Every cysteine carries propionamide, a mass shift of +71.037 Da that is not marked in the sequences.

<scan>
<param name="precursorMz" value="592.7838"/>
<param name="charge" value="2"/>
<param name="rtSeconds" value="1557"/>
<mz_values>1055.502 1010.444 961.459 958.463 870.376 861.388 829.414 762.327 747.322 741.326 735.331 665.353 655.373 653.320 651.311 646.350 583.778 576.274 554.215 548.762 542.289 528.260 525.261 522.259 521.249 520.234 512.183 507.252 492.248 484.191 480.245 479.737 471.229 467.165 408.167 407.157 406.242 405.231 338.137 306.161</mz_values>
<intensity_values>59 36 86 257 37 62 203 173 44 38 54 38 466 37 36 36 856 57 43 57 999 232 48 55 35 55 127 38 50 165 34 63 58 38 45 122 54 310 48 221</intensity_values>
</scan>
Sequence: EPECIHVMR, 0.99
PTMs: only the fixed ones | Chemical formula: C49H81N15O15S2 | Error: +4.4 ppm | Bonds covered: 8 of 8 | From protein: Heat shock 70 kDa protein 12A (HSPA12A, O43301) | Position in protein: 77-85 | Organism: Homo sapiens | Measured neutral mass: 1183.553 Da | Stretches of unproven order: none
Marked peaks:
* 306.161 = y2
* 338.137 = b3-H2O
* 405.231 = y3
* 471.229 = y7-NH3²⁺
* 479.737 = y7²⁺
* 512.183 = b4-H2O
* 525.261 = y4-NH3
* 528.260 = y8²⁺
* 542.289 = y4
* 583.778 = precursor-H2O²⁺
* 655.373 = y5
* 762.327 = b6-H2O
* 829.414 = y6
* 861.388 = b7-H2O
* 958.463 = y7
* 1010.444 = b8
* 1055.502 = y8

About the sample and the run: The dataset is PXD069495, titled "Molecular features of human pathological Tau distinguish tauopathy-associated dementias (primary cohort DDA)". The sample was prepared from Homo sapiens. Conditions of this sample: material: cerebral cortex; clinical group: Alzheimer disease; extract: sarkosyl-insoluble fraction. Proteins were digested with trypsin. Instrument = timsTOF Pro.